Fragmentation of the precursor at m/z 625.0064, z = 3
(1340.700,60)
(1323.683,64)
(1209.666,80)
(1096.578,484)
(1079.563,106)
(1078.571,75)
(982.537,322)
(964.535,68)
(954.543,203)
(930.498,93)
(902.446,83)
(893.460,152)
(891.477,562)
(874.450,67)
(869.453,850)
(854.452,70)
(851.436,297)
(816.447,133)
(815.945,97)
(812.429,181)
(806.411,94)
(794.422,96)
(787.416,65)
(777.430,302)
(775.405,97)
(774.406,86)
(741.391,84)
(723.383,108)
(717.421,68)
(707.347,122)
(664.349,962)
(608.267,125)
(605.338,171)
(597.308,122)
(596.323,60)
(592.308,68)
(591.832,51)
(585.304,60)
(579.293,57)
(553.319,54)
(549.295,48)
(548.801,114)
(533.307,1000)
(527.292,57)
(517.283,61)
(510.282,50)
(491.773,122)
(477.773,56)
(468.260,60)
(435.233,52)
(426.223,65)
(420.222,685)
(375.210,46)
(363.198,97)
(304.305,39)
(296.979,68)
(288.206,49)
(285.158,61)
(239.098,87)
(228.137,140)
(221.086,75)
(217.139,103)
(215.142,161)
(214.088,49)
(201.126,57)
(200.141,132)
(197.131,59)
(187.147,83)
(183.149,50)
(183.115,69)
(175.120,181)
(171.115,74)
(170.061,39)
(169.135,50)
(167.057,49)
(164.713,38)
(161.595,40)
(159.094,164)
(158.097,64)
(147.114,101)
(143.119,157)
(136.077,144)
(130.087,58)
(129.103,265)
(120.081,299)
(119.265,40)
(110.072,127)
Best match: Q[Deamidated]ISRPSAAGINLMIGSTR
Est. probability: 95%
Mods: deamidation on Q1
Precursor error: +4.6 ppm
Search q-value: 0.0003
From protein: ATP-dependent RNA helicase A (DHX9, Q08211)
Species: Homo sapiens
Peak identities: 143.119 internal GI-CO, 171.115 internal GI, 175.120 y1+, 183.115 internal IS-H2O, 200.141 internal IN-CO, 201.126 internal IS, 215.142 a2+, 228.137 internal IN, 285.158 internal GIN, 363.198 y3+, 420.222 y4+, 426.223 b9-H2O++, 435.233 b9++, 468.260 b4-H2O+, 491.773 b10++, 533.307 y5+, 548.801 b11++, 596.323 b12-H2O++, 605.338 b12++, 664.349 y6+, 723.383 b7-H2O+, 741.391 b7+, 777.430 y7+, 794.422 b8-H2O+, 812.429 b8+, 815.945 y16++, 816.447 y16++ 13C, 851.436 b9-H2O+, 869.453 b9+, 874.450 y8-NH3+, 891.477 y8+, 954.543 a10+, 964.535 b10-H2O+, 982.537 b10+, 1078.571 b11-H2O+, 1079.563 b11-NH3+, 1096.578 b11+, 1209.666 b12+, 1323.683 b13-NH3+, 1340.700 b13+

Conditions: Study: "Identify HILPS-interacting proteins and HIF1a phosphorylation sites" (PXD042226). The sample originates from Homo sapiens. Experimental condition: material: RNA pull-down eluate; treatment: bait: biotinylated sense HILPS RNA. Protein digestion was performed with trypsin. Note that the data were acquired on Q Exactive with HCD fragmentation.